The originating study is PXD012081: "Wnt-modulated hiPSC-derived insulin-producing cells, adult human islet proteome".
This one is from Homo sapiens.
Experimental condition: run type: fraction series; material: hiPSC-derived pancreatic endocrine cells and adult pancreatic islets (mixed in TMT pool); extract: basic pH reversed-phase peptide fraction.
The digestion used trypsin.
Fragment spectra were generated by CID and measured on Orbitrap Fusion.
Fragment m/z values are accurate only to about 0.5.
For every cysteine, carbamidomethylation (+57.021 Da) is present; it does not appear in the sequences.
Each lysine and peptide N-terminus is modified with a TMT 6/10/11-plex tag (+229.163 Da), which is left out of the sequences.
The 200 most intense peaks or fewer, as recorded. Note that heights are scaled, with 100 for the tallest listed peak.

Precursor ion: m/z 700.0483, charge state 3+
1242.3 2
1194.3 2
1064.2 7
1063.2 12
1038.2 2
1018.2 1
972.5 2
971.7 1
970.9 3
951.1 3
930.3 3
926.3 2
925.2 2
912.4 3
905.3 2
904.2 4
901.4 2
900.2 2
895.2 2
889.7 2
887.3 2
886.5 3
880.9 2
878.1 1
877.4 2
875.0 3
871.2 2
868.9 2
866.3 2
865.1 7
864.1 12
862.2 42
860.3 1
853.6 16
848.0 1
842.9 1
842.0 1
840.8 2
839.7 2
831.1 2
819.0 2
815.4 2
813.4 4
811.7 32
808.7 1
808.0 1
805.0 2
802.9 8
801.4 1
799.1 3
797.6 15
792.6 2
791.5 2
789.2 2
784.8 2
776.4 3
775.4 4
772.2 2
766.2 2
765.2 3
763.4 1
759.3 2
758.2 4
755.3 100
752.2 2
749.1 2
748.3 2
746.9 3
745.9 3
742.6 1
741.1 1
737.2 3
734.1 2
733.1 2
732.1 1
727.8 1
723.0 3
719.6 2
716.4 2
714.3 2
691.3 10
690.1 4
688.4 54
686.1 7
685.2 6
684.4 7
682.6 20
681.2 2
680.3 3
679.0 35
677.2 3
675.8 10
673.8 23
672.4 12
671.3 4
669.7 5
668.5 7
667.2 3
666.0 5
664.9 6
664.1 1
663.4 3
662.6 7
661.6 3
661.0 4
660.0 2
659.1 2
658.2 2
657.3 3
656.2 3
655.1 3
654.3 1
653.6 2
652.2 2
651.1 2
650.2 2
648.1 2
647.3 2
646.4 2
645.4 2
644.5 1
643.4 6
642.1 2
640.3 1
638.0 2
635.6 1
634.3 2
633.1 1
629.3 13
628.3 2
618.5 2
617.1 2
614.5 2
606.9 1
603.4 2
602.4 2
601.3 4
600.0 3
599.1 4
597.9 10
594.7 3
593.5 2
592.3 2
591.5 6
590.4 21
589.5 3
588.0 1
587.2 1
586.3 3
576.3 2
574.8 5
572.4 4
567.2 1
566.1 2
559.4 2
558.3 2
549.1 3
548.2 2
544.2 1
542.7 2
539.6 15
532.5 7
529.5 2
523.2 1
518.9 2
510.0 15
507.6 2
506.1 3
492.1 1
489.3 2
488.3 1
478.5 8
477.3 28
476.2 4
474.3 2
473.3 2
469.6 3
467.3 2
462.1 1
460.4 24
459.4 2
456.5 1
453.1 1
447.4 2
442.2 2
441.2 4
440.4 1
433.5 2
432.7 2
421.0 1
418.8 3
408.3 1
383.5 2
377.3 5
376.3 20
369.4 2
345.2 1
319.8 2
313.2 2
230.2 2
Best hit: M[Oxidation]M[Oxidation]QLVSSGVENALTK (prob. 0.90)
Formula: C83[13C]8H158N20[15N]2O29S2; Precursor mass error: +0.7 ppm; Cleavages seen: 4 of 14; Protein match: Perilipin-2 (PLIN2, Q99541); Species: Homo sapiens; Measured neutral mass: 2097.123 Da
Ion assignments: 376.3 y1 | 477.3 y2 | 590.4 y3 | 597.9 b9++ | 755.3 b12++ | 811.7 b13++ | 862.2 b14++ | 460.4 y2-NH3 | 539.6 b8-H2O++ | 478.5 y2 isotope | 591.5 y3 isotope